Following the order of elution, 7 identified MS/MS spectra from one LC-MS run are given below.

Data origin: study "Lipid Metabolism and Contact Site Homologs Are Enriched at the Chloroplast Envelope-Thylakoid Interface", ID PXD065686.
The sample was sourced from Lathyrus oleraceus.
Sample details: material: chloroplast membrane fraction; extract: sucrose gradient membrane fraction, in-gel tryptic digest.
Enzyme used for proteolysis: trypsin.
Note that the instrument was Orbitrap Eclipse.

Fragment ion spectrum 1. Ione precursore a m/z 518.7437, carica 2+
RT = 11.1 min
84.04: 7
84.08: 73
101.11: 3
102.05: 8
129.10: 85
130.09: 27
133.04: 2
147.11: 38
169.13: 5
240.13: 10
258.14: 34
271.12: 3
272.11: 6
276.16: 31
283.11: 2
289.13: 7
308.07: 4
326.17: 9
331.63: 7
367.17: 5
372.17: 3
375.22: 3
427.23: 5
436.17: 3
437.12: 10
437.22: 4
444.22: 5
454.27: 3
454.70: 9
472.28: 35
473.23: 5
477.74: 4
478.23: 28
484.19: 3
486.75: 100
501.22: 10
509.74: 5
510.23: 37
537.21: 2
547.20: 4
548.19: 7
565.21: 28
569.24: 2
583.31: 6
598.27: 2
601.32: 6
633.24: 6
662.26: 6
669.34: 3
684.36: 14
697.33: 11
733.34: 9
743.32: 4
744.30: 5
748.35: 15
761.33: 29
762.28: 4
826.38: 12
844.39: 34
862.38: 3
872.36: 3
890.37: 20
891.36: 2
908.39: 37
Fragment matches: 147.11 -> y1 +K, 276.16 -> y2 +E, 375.22 -> y3 +V, 472.28 -> y4 +P, 601.32 -> y5 +E, 748.35 -> y6 +M[+15.9949], 908.39 -> y7 +C[+57.0215], 454.70 -> y7 2+, 289.13 -> b2 +KC[+57.0215], 436.17 -> b3 +M[+15.9949], 565.21 -> b4 +E, 283.11 -> b4 2+, 662.26 -> b5 +P, 331.63 -> b5 2+, 761.33 -> b6 +V, 890.37 -> b7 +E, 129.10 -> y1-H2O, 130.09 -> y1-NH3, 258.14 -> y2-H2O, 454.27 -> y4-H2O, 583.31 -> y5-H2O, 684.36 -> y6-CH4SO, 844.39 -> y7-CH4SO, 891.36 -> y7-NH3, 271.12 -> b2-H2O, 272.11 -> b2-NH3, 372.17 -> b3-CH4SO, 547.20 -> b4-H2O, 548.19 -> b4-NH3, 697.33 -> b6-CH4SO, 743.32 -> b6-H2O, 744.30 -> b6-NH3, 826.38 -> b7-CH4SO, 872.36 -> b7-H2O, 101.11 -> a1, 537.21 -> a4, 733.34 -> a6, 862.38 -> a7, 486.75 -> parent-CH4SO 2+, 509.74 -> parent-H2O 2+, 510.23 -> parent-NH3 2+, 308.07 -> int. C[+57.0215]M[+15.9949], 326.17 -> int. EPV, 437.12 -> int. C[+57.0215]M[+15.9949]E, 84.04 -> E-H2O immonium, 84.08 -> K-NH3 immonium, 102.05 -> E immonium, 133.04 -> C(cam) immonium
Sequence: KC[+57.0215]M[+15.9949]EPVEK, 99%

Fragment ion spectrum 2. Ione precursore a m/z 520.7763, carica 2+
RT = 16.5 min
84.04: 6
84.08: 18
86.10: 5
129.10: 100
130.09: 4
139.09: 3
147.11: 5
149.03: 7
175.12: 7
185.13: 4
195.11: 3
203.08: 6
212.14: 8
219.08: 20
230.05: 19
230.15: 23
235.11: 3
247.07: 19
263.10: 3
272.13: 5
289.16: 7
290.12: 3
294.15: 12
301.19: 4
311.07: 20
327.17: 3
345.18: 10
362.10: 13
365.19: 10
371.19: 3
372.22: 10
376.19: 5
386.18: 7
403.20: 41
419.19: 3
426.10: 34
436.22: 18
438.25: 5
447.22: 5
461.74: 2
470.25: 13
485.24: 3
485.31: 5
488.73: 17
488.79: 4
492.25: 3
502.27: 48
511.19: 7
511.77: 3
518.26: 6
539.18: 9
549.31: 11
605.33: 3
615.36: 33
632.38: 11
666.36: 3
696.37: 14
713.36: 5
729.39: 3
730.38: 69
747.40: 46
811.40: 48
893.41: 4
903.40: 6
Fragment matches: 147.11 -> y1 +K, 294.15 -> y2 +M[+15.9949], 365.19 -> y3 +A, 436.22 -> y4 +A, 549.31 -> y5 +I, 696.37 -> y6 +F, 811.40 -> y7 +D, 470.25 -> y8 2+ +K, 230.15 -> b2 +TK, 345.18 -> b3 +D, 492.25 -> b4 +F, 605.33 -> b5 +I, 747.40 -> b7 +AA, 129.10 -> y1-H2O, 130.09 -> y1-NH3, 301.19 -> y3-CH4SO, 372.22 -> y4-CH4SO, 419.19 -> y4-NH3, 485.31 -> y5-CH4SO, 632.38 -> y6-CH4SO, 438.25 -> y8-CH4SO 2+, 461.74 -> y8-NH3 2+, 212.14 -> b2-H2O, 327.17 -> b3-H2O, 729.39 -> b7-H2O, 730.38 -> b7-NH3, 511.77 -> parent-H2O 2+, 290.12 -> int. AAM[+15.9949], 376.19 -> int. DFI, 447.22 -> int. DFIA, 84.08 -> K-NH3 immonium, 86.10 -> L/I immonium
Sequence: TKDFIAAM[+15.9949]K, 99%

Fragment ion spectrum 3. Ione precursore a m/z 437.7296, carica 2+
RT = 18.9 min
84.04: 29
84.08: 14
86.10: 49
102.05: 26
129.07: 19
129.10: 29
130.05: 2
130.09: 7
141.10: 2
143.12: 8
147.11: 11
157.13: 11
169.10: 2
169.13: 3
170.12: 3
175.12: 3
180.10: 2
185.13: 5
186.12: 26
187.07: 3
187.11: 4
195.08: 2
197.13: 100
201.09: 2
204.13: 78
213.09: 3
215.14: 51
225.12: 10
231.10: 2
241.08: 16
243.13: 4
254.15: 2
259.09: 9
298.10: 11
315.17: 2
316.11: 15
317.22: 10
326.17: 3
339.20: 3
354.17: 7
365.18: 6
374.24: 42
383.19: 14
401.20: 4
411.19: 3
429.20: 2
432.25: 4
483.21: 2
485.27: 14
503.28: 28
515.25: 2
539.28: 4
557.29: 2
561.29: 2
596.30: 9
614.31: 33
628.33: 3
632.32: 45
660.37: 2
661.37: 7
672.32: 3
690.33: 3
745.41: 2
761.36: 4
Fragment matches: 147.11 -> y1 +K, 204.13 -> y2 +G, 317.22 -> y3 +I, 374.24 -> y4 +G, 503.28 -> y5 +E, 632.32 -> y6 +E, 745.41 -> y7 +I, 243.13 -> b2 +EI, 129.10 -> y1-H2O, 130.09 -> y1-NH3, 186.12 -> y2-H2O, 187.11 -> y2-NH3, 485.27 -> y5-H2O, 614.31 -> y6-H2O, 225.12 -> b2-H2O, 354.17 -> b3-H2O, 483.21 -> b4-H2O, 102.05 -> a1, 215.14 -> a2, 187.07 -> int. EG, 231.10 -> int. EE-CO, 241.08 -> int. EE-H2O, 259.09 -> int. EE, 298.10 -> int. EEG-H2O, 316.11 -> int. EEG, 429.20 -> int. IEEG, 84.04 -> E-H2O immonium, 84.08 -> K-NH3 immonium, 86.10 -> L/I immonium
Sequence: EIEEGIGK, 99%

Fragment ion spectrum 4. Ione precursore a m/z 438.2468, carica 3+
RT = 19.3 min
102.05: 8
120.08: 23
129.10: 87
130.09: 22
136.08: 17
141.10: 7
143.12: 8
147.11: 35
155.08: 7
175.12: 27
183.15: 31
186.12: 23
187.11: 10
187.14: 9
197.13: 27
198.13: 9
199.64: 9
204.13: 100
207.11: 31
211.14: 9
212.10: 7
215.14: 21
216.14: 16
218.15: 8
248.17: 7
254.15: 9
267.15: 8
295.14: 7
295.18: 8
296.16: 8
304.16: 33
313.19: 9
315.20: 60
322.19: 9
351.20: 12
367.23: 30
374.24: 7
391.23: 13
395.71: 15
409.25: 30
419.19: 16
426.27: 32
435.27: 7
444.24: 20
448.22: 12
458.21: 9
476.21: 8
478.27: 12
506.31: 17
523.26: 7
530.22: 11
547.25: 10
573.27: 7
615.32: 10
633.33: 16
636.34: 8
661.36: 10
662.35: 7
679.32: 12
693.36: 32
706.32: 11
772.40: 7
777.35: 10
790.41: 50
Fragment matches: 147.11 -> y1 +K, 218.15 -> y2 +A, 315.20 -> y3 +P, 478.27 -> y4 +Y, 636.34 -> y6 +GT, 693.36 -> y7 +G, 790.41 -> y8 +P, 395.71 -> y8 2+, 444.24 -> y9 2+ +P, 216.14 -> b2 +SK, 313.19 -> b3 +P, 426.27 -> b4 +I, 129.10 -> y1-H2O, 130.09 -> y1-NH3, 772.40 -> y8-H2O, 295.18 -> b3-H2O, 296.16 -> b3-NH3, 409.25 -> b4-NH3, 212.10 -> int. PGG, 476.21 -> int. PGGTY, 573.27 -> int. PPGGTY, 136.08 -> Y immonium
Sequence: SKPIPPGGTYPAK, 99%

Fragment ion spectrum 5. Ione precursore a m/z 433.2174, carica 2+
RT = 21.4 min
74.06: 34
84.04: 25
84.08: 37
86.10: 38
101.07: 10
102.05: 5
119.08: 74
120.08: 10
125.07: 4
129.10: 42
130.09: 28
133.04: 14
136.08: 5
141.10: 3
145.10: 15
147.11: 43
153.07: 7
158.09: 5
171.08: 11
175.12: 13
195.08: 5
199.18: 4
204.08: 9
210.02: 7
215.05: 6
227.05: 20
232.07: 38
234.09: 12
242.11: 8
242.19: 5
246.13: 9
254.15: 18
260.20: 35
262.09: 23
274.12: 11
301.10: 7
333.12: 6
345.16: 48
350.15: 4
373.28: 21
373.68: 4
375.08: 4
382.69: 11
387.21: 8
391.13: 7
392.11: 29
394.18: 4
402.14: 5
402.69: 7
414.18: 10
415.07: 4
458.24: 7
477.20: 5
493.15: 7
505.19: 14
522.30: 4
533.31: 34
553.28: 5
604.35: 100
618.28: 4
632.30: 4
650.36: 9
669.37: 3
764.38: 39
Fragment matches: 147.11 -> y1 +K, 260.20 -> y2 +L, 373.28 -> y3 +L, 533.31 -> y4 +C[+57.0215], 604.35 -> y5 +A, 764.38 -> y6 +C[+57.0215], 382.69 -> y6 2+, 262.09 -> b2 +TC[+57.0215], 333.12 -> b3 +A, 493.15 -> b4 +C[+57.0215], 129.10 -> y1-H2O, 130.09 -> y1-NH3, 242.19 -> y2-H2O, 74.06 -> a1, 234.09 -> a2, 204.08 -> int. C[+57.0215]A-CO, 232.07 -> int. C[+57.0215]A, 246.13 -> int. C[+57.0215]L-CO, 274.12 -> int. C[+57.0215]L, 345.16 -> int. AC[+57.0215]L, 387.21 -> int. C[+57.0215]LL, 392.11 -> int. C[+57.0215]AC[+57.0215], 458.24 -> int. AC[+57.0215]LL, 505.19 -> int. C[+57.0215]AC[+57.0215]L, 84.08 -> K-NH3 immonium, 86.10 -> L/I immonium, 133.04 -> C(cam) immonium
Sequence: TC[+57.0215]AC[+57.0215]LLK, 99%

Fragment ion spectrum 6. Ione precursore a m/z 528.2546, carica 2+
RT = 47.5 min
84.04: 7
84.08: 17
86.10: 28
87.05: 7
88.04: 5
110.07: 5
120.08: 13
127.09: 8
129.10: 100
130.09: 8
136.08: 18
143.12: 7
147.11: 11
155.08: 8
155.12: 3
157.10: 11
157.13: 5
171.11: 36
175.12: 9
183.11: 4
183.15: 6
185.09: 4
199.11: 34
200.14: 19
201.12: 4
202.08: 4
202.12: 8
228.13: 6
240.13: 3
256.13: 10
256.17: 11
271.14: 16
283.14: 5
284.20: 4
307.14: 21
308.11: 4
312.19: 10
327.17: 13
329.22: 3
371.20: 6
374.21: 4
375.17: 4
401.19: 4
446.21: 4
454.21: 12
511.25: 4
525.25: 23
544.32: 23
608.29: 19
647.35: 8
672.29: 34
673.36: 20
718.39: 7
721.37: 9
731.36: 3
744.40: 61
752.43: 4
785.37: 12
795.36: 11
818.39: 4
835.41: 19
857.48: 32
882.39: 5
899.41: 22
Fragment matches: 147.11 -> y1 +K, 307.14 -> y2 +C[+57.0215], 454.21 -> y3 +F, 525.25 -> y4 +A, 672.29 -> y5 +M[+15.9949], 785.37 -> y6 +I, 899.41 -> y7 +N, 157.10 -> b2 +GV, 271.14 -> b3 +N, 130.09 -> y1-NH3, 608.29 -> y5-CH4SO, 721.37 -> y6-CH4SO, 835.41 -> y7-CH4SO, 882.39 -> y7-NH3, 731.36 -> b7-H2O, 129.10 -> a2, 375.17 -> int. NIM[+15.9949], 446.21 -> int. NIM[+15.9949]A, 84.08 -> K-NH3 immonium, 86.10 -> L/I immonium, 87.05 -> N immonium, 120.08 -> F immonium
Sequence: GVNIM[+15.9949]AFC[+57.0215]K, 99%

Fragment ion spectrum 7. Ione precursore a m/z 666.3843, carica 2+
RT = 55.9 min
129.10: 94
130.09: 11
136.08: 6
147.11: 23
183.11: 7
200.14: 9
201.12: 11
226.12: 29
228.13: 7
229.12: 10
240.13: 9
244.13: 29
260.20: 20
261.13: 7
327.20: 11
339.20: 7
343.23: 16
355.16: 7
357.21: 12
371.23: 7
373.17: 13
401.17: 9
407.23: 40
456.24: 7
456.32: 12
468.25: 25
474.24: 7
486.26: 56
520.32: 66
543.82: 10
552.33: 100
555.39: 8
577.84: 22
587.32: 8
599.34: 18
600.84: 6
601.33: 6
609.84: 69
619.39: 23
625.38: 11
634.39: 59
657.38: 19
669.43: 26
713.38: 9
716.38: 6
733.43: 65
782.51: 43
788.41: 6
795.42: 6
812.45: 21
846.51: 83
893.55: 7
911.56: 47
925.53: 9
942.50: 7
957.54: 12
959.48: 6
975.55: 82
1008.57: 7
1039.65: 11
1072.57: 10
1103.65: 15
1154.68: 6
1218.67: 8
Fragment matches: 147.11 -> y1 +K, 260.20 -> y2 +I, 407.23 -> y3 +M[+15.9949], 619.39 -> y5 +VI, 733.43 -> y6 +N, 846.51 -> y7 +L, 975.55 -> y8 +E, 1103.65 -> y9 +K, 552.33 -> y9 2+, 1218.67 -> y10 +D, 609.84 -> y10 2+, 229.12 -> b2 +ID, 357.21 -> b3 +K, 486.26 -> b4 +E, 599.34 -> b5 +L, 713.38 -> b6 +N, 812.45 -> b7 +V, 925.53 -> b8 +I, 1072.57 -> b9 +M[+15.9949], 129.10 -> y1-H2O, 130.09 -> y1-NH3, 343.23 -> y3-CH4SO, 456.32 -> y4-CH4SO, 555.39 -> y5-CH4SO, 669.43 -> y6-CH4SO, 782.51 -> y7-CH4SO, 911.56 -> y8-CH4SO, 957.54 -> y8-H2O, 1039.65 -> y9-CH4SO, 543.82 -> y9-NH3 2+, 1154.68 -> y10-CH4SO, 577.84 -> y10-CH4SO 2+, 600.84 -> y10-H2O 2+, 601.33 -> y10-NH3 2+, 339.20 -> b3-H2O, 468.25 -> b4-H2O, 795.42 -> b7-NH3, 1008.57 -> b9-CH4SO, 201.12 -> a2, 634.39 -> parent-CH4SO 2+, 657.38 -> parent-H2O 2+, 200.14 -> int. LN-CO, 228.13 -> int. LN, 244.13 -> int. DK, 261.13 -> int. IM[+15.9949], 327.20 -> int. LNV, 355.16 -> int. DKE-H2O, 371.23 -> int. KEL, 373.17 -> int. DKE, 456.24 -> int. ELNV, 474.24 -> int. NVIM[+15.9949]
Sequence: IDKELNVIM[+15.9949]IK, 99%